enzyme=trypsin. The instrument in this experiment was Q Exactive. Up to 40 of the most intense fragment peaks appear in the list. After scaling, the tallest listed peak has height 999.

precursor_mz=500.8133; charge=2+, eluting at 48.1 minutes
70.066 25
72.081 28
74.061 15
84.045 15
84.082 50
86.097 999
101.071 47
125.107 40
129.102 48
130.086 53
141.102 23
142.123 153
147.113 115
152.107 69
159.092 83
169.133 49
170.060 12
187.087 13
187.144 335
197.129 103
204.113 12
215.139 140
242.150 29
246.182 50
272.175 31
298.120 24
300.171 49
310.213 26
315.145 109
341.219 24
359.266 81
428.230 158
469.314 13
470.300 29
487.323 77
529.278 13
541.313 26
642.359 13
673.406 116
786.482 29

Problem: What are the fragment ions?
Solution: 147.113 -> y1 +K; 246.182 -> y2 +V; 359.266 -> y3 +L; 487.323 -> y4 +Q; 673.406 -> y5 +W; 786.482 -> y6 +L; 215.139 -> b2 +LT; 642.359 -> b5 +LWQ; 129.102 -> y1-18; 130.086 -> y1-17; 469.314 -> y4-18; 470.300 -> y4-17; 197.129 -> b2-18; 310.213 -> b3-18; 187.144 -> a2; 242.150 -> QL internal; 272.175 -> LW-28 internal; 300.171 -> LW internal; 315.145 -> WQ internal; 341.219 -> QLV internal; 428.230 -> LWQ internal; 529.278 -> TLWQ internal; 541.313 -> LWQL internal; 72.081 -> imm. V; 74.061 -> imm. T; 84.045 -> imm. Q-17; 84.082 -> imm. K-17; 86.097 -> imm. L/I; 101.071 -> imm. Q; 159.092 -> imm. W

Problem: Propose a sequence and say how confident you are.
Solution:
#1 LTLWQLVK: 99%

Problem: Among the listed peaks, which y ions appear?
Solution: y1, y2, y3, y4, y5 and y6.

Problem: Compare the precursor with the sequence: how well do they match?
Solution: theoretical_mz=500.8131; error=+0.3 ppm.

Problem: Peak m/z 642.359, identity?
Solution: The signal at m/z 642.359 is annotated b5: the first 5 residues (LTLWQ), charge 1+.

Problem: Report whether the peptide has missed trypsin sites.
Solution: None present.